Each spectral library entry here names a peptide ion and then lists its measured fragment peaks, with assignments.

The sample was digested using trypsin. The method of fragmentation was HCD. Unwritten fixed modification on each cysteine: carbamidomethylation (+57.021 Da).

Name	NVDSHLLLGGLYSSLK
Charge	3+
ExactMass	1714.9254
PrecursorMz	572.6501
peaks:
1. 141.1021, 13.68
2. 143.1172, 7.18
3. 147.1127, 11.65 y1
4. 169.0972, 17.72
5. 186.1237, 76.51 a2
6. 214.1186, 12.24 b2
7. 215.1389, 13.61
8. 225.0982, 7.07 int(SH)
9. 228.1332, 7.93 int(LGG)
10. 243.1338, 8.77
11. 249.1596, 4.34
12. 251.1504, 6.40 int(HL)
13. 260.1969, 7.33 y2
14. 304.1036, 6.53
15. 320.1252, 7.43
16. 322.1136, 11.15 int(DSH-18)
17. 338.1822, 9.20 int(SHL)
18. 340.1251, 38.79 int(DSH)
19. 347.2289, 16.41 y3
20. 376.2085, 4.17
21. 385.2549, 5.26
22. 421.1859, 5.27
23. 425.2160, 5.57
24. 434.2613, 37.82 y4
25. 449.1793, 4.32
26. 453.2086, 28.74 int(DSHL)
27. 494.2000, 5.45
28. 519.1804, 9.77
29. 525.2404, 3.89 a5
30. 536.2086, 7.42 b5-17
31. 538.2985, 7.06
32. 545.2855, 17.05
33. 553.2327, 15.16 b5
34. 562.2703, 4.74
35. 566.2914, 18.69
36. 579.3156, 4.82 y5-18
37. 597.3243, 58.94 y5
38. 607.2820, 12.21
39. 632.2619, 11.62
40. 638.3243, 7.32 a6
41. 649.2964, 9.06 b6-17
42. 650.8895, 6.40 y12^2
43. 658.3706, 16.76
44. 665.3636, 4.13
45. 666.3187, 25.29 b6
46. 675.3438, 4.49
47. 679.3713, 7.60
48. 710.4062, 9.70 y6
49. 720.3669, 10.25 b14-17^2
50. 745.3528, 7.43
51. 751.9114, 5.30 y14^2
52. 762.3793, 8.61 b7-17
53. 767.4279, 20.32 y7
54. 779.4026, 19.24 b7
55. 788.4276, 4.06
56. 793.4246, 6.04
57. 805.4367, 25.17
58. 824.4513, 100.00 y8
59. 892.4847, 4.17 b8
60. 904.5104, 19.91
61. 937.5345, 42.50 y9
62. 1006.5393, 5.28 b10
63. 1050.6154, 32.28 y10
64. 1163.7015, 14.83 y11
END
Estimated probability: 99%

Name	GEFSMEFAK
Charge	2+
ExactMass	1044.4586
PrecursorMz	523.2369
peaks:
1. 141.0550, 2.45
2. 141.0655, 58.35
3. 142.0495, 3.12
4. 143.0808, 3.50
5. 147.1126, 18.74 y1
6. 157.0966, 3.18
7. 159.0762, 91.50 a2
8. 162.0910, 2.49
9. 170.0447, 2.74
10. 175.1185, 2.67
11. 183.1123, 8.94
12. 185.0920, 3.19
13. 187.0710, 56.49 b2
14. 191.0847, 7.54 int(SM-28)
15. 200.1386, 3.41 y2-18
16. 201.1231, 17.42 y2-17
17. 207.1122, 18.77 int(FS-28)
18. 217.0799, 2.44
19. 217.0983, 2.77 int(FS-18)
20. 218.1493, 37.11 y2
21. 219.0788, 12.60 int(SM)
22. 229.1168, 2.35
23. 231.1130, 9.09
24. 235.1071, 13.20 int(FS)
25. 244.1096, 2.57
26. 249.1243, 6.25 int(EF-28)
27. 261.0898, 17.03 int(ME)
28. 277.1171, 3.04 int(EF)
29. 314.1344, 2.56
30. 330.1100, 2.33 int(SME-18)
31. 334.1398, 3.39 b3
32. 348.1193, 26.05 int(SME)
33. 349.1308, 2.82
34. 365.2176, 50.00 y3
35. 389.2496, 2.97
36. 408.1600, 10.82 int(MEF)
37. 413.2000, 3.14
38. 420.2382, 2.23
39. 439.2142, 3.24
40. 467.1971, 7.14
41. 476.2499, 10.58 y4-18
42. 477.1799, 6.62
43. 479.1942, 2.92 int(MEFA)
44. 494.2614, 30.20 y4
45. 495.1911, 19.74 int(EFSM)
46. 511.2188, 2.19
47. 521.2067, 2.47
48. 526.3104, 2.73
49. 566.2295, 6.97
50. 577.8117, 2.50
51. 597.3474, 8.78
52. 614.2670, 3.64
53. 625.3001, 48.51 y5
54. 694.3185, 6.63 y6-18
55. 704.3951, 6.33
56. 712.3318, 100.00 y6
57. 712.4571, 2.98
58. 722.3170, 3.39
59. 726.3900, 10.28
60. 803.4660, 2.96
61. 839.4705, 18.73
62. 841.3886, 2.88 y7-18
63. 859.3994, 71.97 y7
64. 938.5403, 3.95
END
Estimated probability: 99%

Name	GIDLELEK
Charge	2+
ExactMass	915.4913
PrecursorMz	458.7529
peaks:
1. 143.1061, 1.77
2. 143.1178, 100.00 a2
3. 147.1126, 10.85 y1
4. 149.0446, 1.79
5. 167.0550, 2.56
6. 169.0959, 1.08
7. 171.0758, 1.22
8. 171.1128, 19.69 b2
9. 175.1190, 1.64
10. 183.1127, 1.13
11. 187.1432, 2.50
12. 197.1283, 1.56
13. 201.1227, 20.85 int(ID-28)
14. 213.0863, 1.15
15. 215.1385, 5.26 int(LE-28)
16. 225.0425, 6.29
17. 229.1180, 19.57 int(ID)
18. 235.1174, 6.71
19. 239.0944, 7.84
20. 240.1357, 3.07
21. 243.1342, 10.94 int(LE)
22. 251.1509, 1.69
23. 258.1444, 11.18 a3
24. 260.1958, 5.15
25. 276.1545, 12.56 y2
26. 286.1396, 6.98 b3
27. 293.3124, 1.10
28. 295.1021, 1.73
29. 299.0617, 4.68
30. 340.1510, 1.09 int(DLE-18)
31. 358.1605, 33.06 int(DLE)
32. 389.2386, 17.35 y3
33. 471.2465, 6.48 int(IDLE)
34. 472.2761, 5.17
35. 500.2726, 4.65 y4-18
36. 518.2803, 9.42 y4
37. 543.3149, 2.56
38. 544.3250, 1.59
39. 554.9283, 1.27
40. 577.2565, 1.46
41. 600.2864, 1.92
42. 602.3505, 1.28
43. 619.3719, 1.82
44. 631.3641, 13.35 y5
45. 702.4166, 4.00
46. 728.3838, 1.69 y6-18
47. 729.3832, 2.64
48. 746.3911, 69.97 y6
49. 856.5107, 1.49
50. 881.6838, 1.38
END
Estimated probability: 99%

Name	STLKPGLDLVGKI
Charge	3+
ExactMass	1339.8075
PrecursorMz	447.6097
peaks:
1. 143.0815, 27.91
2. 147.1123, 4.18
3. 149.0233, 26.66
4. 149.0440, 5.73
5. 155.0809, 5.25
6. 161.0921, 28.81 a2
7. 167.0336, 5.47
8. 167.0553, 10.33
9. 168.0554, 4.23
10. 169.0520, 4.44
11. 171.0762, 4.39 b2-18
12. 185.1652, 4.26
13. 186.1237, 49.68
14. 187.1438, 7.34
15. 189.0867, 19.01 b2
16. 197.1277, 2.45
17. 201.1232, 14.82
18. 204.1339, 6.22
19. 223.0640, 9.30
20. 225.0425, 9.89
21. 229.1181, 9.09
22. 240.1710, 2.15
23. 242.1861, 12.89 y2-18
24. 260.1967, 13.10 y2
25. 268.1648, 8.80 int(PGL)
26. 284.1606, 7.06 b3-18
27. 285.1926, 7.48 int(VGK)
28. 293.2216, 2.45
29. 317.2180, 35.35 y3
30. 326.2116, 4.04
31. 343.0149, 6.88
32. 344.9959, 4.96
33. 359.0285, 23.23
34. 361.0258, 100.00
35. 365.1815, 4.43
36. 368.2673, 2.38
37. 383.1917, 32.67 int(PGLD)
38. 396.2605, 5.33 int(LKPG)
39. 397.7232, 2.55 b8-18^2
40. 398.2765, 4.48 y4-18
41. 416.2859, 32.35 y4
42. 431.0880, 7.01
43. 456.2826, 9.80 y9^2
44. 468.2815, 5.44
45. 478.2650, 4.68
46. 481.3490, 4.14
47. 496.2765, 14.36 int(PGLDL)
48. 511.2867, 10.74
49. 520.3317, 6.00 y10^2
50. 529.3697, 8.99 y5
51. 567.3511, 4.65
52. 584.3438, 5.94 b6
53. 595.3433, 8.89 int(PGLDLV)
54. 624.3692, 11.40
55. 644.3969, 9.15 y6
56. 697.4242, 2.32 b7
57. 723.4404, 2.36
58. 780.4641, 14.06
59. 812.4483, 17.13 b8
60. 814.4942, 4.70
61. 815.5078, 2.38
62. 893.5453, 4.43 y9-18
63. 911.5547, 41.28 y9
64. 926.5504, 4.02
END
Estimated probability: 99%

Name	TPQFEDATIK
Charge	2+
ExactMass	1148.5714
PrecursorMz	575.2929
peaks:
1. 147.1029, 3.21
2. 147.1124, 47.66 y1
3. 167.0823, 4.72
4. 171.1126, 57.57 a2
5. 173.1279, 6.14
6. 175.1187, 12.76
7. 175.9314, 3.71
8. 181.0971, 4.93 b2-18
9. 181.3277, 4.00
10. 192.3289, 4.64
11. 198.1235, 8.84 int(PQ-28)
12. 199.1075, 22.89 b2
13. 200.8392, 4.35
14. 223.1076, 76.32
15. 226.1176, 54.20 int(PQ)
16. 231.1122, 20.57
17. 242.1477, 4.54
18. 251.1019, 24.11
19. 260.1963, 26.00 y2
20. 284.8032, 5.12
21. 296.5652, 4.71
22. 303.1805, 5.33
23. 327.1680, 6.23 b3
24. 349.2218, 23.58
25. 361.2446, 24.66 y3
26. 365.1472, 6.63
27. 373.1898, 8.93 int(PQF)
28. 388.4219, 4.83
29. 399.1498, 6.87
30. 399.2339, 9.08
31. 416.2604, 9.28
32. 432.2816, 27.20 y4
33. 434.7693, 5.68
34. 448.2207, 9.05
35. 463.2441, 10.27
36. 467.7360, 20.07
37. 516.2581, 6.78 y9-17^2
38. 516.7570, 10.77
39. 524.7686, 88.53 y9^2
40. 535.5200, 6.49
41. 547.3108, 10.71 y5
42. 600.3883, 8.45
43. 658.3405, 8.57 y6-18
44. 676.3514, 33.20 y6
45. 697.4371, 75.73
46. 771.3309, 12.79 b7-18
47. 772.3466, 8.15
48. 784.4705, 31.81
49. 788.4155, 21.96
50. 805.4099, 8.68 y7-18
51. 823.4161, 100.00 y7
52. 898.5121, 53.61
53. 933.4692, 8.70 y8-18
54. 934.4528, 45.26 y8-17
55. 951.4774, 48.19 y8
56. 960.1874, 7.01
57. 1048.5376, 7.06 y9
END
Estimated probability: 99%